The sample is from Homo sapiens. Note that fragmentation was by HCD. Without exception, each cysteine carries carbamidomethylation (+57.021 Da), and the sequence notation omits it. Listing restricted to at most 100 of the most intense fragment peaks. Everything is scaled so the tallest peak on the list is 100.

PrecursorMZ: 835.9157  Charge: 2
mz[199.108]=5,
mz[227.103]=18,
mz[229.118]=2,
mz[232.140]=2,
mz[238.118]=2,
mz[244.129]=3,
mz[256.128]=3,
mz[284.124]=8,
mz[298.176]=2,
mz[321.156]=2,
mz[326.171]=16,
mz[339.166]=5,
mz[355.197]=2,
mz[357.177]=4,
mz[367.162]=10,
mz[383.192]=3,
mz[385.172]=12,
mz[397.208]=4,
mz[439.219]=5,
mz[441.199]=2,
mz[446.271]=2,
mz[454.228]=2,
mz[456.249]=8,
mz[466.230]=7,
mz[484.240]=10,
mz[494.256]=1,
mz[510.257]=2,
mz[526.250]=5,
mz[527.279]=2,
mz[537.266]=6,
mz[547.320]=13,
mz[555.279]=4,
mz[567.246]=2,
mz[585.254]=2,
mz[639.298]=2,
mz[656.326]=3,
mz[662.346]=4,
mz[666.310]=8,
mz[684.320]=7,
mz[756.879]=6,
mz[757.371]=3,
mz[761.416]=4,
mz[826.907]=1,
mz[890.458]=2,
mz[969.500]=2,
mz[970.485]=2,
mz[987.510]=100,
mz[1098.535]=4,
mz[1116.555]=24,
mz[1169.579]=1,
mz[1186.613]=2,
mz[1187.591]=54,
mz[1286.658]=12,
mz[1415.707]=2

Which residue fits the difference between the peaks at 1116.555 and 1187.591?
With a residue mass of 71.037, alanine (A) matches the gap of 71.036.

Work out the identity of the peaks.
199.108: PE-28 internal; 227.103: PE internal; 229.118: EV internal; 232.140: y_2; 238.118: b_3-18; 256.128: b_3; 284.124: GPE internal; 326.171: PEV internal; 357.177: a_4; 367.162: b_4-18; 383.192: GPEV internal; 385.172: b_4; 397.208: PEVA internal; 441.199: PEVD internal; 446.271: y_4; 456.249: a_5; 466.230: b_5-18; 484.240: b_5; 494.256: y_9^2; 526.250: PEVAQ[Deamidated] internal; 527.279: a_6; 537.266: b_6-18; 547.320: y_5; 555.279: b_6; 656.326: a_7; 662.346: y_6; 666.310: b_7-18; 684.320: b_7; 756.879: y_14^2; 761.416: y_7; 826.907: precursor-18^2; 890.458: y_8; 969.500: y_9-18; 970.485: y_9-17; 987.510: y_9; 1098.535: y_10-18; 1116.555: y_10; 1169.579: y_11-18; 1187.591: y_11; 1286.658: y_12; 1415.707: y_13

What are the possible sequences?
TGPEVAQ[Deamidated]PEVDTTLGR (prob. 99%)